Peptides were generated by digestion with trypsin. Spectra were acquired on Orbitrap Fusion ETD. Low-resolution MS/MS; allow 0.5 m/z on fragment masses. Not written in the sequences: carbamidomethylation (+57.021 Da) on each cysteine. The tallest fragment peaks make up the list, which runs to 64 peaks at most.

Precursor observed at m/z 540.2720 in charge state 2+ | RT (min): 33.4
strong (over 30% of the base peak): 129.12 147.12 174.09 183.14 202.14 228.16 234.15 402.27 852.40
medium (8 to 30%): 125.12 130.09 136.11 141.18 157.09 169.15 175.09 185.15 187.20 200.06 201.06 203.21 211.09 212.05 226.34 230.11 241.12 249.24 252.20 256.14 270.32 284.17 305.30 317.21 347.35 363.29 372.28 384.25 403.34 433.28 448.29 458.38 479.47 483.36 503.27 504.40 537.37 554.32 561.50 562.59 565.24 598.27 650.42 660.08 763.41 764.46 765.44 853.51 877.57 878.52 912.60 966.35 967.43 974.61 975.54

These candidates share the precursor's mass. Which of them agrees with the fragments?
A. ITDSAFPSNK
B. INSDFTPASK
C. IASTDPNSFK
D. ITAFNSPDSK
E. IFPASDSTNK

Answer: B, INSDFTPASK.

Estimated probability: 99%
Identified fragments: 129.12: y1-H2O+ | 147.12: y1+ | 200.06: a2+ | 211.09: b2-NH3+ | 228.16: b2+ | 234.15: y2+ | 252.20: y5++ | 305.30: y3+ | 384.25: y4-H2O+ | 402.27: y4+ | 403.34: y4+ isotope | 503.27: y5+ | 504.40: y5+ isotope | 650.42: y6+ | 852.40: y8+ | 853.51: y8+ isotope | 966.35: y9+ | 967.43: y9+ isotope